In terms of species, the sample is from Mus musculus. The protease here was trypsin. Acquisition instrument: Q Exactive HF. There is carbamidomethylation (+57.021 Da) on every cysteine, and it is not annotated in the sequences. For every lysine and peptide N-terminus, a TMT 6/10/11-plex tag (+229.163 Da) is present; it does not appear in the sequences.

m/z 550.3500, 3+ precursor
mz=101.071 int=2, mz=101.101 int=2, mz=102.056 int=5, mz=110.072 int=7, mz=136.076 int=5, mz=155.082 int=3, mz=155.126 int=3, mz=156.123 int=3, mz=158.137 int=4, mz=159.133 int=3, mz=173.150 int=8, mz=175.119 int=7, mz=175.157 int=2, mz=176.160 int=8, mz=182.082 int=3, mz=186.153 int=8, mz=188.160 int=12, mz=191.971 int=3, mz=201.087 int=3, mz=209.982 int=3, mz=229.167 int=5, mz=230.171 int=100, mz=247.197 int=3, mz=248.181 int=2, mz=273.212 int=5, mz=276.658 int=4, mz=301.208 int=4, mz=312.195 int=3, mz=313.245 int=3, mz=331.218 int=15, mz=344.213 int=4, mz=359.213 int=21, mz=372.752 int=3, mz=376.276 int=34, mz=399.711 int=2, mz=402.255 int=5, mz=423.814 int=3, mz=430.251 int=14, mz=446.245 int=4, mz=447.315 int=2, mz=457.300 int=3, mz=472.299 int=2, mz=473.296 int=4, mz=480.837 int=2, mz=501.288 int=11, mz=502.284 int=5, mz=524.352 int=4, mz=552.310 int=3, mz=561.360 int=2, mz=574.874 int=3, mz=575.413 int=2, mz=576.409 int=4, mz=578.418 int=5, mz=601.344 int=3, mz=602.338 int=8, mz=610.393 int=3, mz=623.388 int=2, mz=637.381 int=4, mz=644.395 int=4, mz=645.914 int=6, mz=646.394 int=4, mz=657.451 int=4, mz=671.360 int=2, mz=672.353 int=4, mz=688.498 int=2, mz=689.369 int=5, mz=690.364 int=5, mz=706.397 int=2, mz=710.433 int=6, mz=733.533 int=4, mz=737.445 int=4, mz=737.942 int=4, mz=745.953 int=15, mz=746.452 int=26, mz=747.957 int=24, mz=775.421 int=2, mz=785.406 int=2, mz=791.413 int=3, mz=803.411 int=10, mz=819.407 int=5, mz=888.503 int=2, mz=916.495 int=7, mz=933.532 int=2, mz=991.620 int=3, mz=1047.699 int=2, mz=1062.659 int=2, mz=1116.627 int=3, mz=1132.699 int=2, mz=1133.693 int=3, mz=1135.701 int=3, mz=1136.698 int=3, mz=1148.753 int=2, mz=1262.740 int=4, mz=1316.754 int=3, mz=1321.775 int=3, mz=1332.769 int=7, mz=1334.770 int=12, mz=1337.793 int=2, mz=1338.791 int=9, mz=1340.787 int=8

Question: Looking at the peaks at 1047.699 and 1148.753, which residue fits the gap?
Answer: A residue mass of 101.048, that of threonine (T), matches the observed gap of 101.054.

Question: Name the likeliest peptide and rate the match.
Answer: EAATSNLKK
Confidence: very strong

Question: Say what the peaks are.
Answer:
mz,ion
102.056,Imm-E
230.171,whole tag
331.218,a(1)+
359.213,b(1)+
376.276,y(1)+
402.255,a(2)+
423.814,y(3)++
430.251,b(2)+
473.296,a(3)+
480.837,y(4)++
501.288,b(3)+
524.352,y(5)++
574.874,y(6)++
602.338,b(4)+
610.393,y(7)++
637.381,b(8)++
645.914,y(8)++
671.360,b(5)-H2O+
689.369,b(5)+
733.533,y(2)+
775.421,a(6)+
785.406,b(6)-H2O+
803.411,b(6)+
888.503,a(7)+
916.495,b(7)+
1047.699,y(5)+
1148.753,y(6)+

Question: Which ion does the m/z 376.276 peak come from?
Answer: m/z 376.276 is y(1)+: the last residue (K), charge 1+.

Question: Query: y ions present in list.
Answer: y1, y2, y3, y4, y5, y6, y7 and y8.

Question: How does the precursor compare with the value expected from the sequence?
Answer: Calculated m/z: 550.3449; error: +9.3 ppm.